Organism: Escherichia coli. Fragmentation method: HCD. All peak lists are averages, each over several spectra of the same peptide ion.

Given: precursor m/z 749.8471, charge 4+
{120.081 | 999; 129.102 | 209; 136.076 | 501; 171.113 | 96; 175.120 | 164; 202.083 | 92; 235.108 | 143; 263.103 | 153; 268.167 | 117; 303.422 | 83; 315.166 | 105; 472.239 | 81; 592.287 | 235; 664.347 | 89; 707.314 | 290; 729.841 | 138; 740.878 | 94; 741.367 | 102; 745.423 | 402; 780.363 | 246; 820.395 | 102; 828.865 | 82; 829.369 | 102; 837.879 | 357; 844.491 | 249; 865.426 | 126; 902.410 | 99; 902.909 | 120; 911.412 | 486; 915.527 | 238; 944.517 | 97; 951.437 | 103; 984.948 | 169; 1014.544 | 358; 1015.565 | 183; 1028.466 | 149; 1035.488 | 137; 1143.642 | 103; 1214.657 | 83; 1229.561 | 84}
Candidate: SKMVAFSNYFFDTTQGHSQIN[Deamidated]GC[Carbamidomethyl]TVR (prob. 99%)
Modified residues: deamidation on N21 and carbamidomethylation on C23; Chemical formula: C130H194N36O42S2; Calculated monoisotopic mass: 2995.3593 Da; Intensity explained: 65%; Taxon: Escherichia coli
Interpreted peaks: y1 175.120, y5 592.287, y6 707.314, y7 820.395, y9 1035.488, y11 1229.561, y13(2+) 729.841, y14(2+) 780.363, y15(2+) 837.879, y16(2+) 911.412, y17(2+) 984.948, b6 664.347, b8 865.426, y15-H2O(2+) 828.865, y15-NH3(2+) 829.369, y16-H2O(2+) 902.410, y16-NH3(2+) 902.909, int. VA 171.113, int. SN 202.083, int. FS 235.108, int. FD 263.103, immonium F 120.081, immonium Y 136.076